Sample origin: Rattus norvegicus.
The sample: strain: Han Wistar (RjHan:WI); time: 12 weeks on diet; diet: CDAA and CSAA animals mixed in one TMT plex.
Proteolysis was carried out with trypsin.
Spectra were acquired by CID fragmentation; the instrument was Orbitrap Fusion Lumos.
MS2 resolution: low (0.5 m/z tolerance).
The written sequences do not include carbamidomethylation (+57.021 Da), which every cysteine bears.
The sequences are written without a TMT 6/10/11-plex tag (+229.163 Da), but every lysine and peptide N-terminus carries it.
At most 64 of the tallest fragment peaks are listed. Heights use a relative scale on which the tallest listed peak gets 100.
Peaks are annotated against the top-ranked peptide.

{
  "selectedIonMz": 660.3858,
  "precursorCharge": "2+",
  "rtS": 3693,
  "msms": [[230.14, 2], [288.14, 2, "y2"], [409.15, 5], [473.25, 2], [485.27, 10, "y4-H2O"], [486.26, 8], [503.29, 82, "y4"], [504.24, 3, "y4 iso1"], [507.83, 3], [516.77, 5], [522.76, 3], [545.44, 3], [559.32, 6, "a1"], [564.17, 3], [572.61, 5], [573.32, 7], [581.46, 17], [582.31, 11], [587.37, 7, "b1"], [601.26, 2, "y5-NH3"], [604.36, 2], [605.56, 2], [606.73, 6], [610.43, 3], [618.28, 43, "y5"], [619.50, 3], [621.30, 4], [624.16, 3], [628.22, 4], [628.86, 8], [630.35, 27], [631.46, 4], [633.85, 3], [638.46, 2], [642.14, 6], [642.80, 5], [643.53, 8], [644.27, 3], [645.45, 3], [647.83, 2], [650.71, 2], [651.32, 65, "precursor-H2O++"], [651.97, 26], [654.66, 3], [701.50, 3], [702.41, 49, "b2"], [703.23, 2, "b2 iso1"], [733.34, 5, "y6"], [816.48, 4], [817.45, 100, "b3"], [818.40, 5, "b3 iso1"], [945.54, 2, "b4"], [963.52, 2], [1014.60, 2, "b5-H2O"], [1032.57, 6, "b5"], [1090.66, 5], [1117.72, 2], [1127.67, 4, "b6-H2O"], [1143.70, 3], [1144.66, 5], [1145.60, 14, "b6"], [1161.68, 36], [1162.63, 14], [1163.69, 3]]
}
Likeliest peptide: KDDQSIR
Reliability: high
Molecular formula: C50[13C]8H100N14[15N]2O18 | Explained intensity: 59% | Neutral mass: 1318.757 Da | Termini: one end was not made by the enzyme